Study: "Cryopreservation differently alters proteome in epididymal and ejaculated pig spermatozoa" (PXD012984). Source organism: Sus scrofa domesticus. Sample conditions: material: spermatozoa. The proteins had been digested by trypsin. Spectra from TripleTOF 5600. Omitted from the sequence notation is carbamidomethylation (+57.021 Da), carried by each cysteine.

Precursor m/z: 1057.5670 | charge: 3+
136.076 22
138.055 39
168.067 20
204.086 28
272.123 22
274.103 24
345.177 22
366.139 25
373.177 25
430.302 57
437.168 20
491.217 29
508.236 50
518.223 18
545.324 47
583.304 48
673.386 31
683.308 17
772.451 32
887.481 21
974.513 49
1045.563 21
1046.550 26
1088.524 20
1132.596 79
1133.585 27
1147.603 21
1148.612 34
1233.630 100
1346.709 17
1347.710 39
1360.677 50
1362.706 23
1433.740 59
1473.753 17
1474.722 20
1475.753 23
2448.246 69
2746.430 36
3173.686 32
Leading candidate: KVVTPLSPPTNLHLEANPDTGVLTVSWER - tentative
Observed mass: 3169.679 Da
Ion assignments: y9 1046.550, b22-NH3++ 1132.596, y10 1147.603, y13 1473.753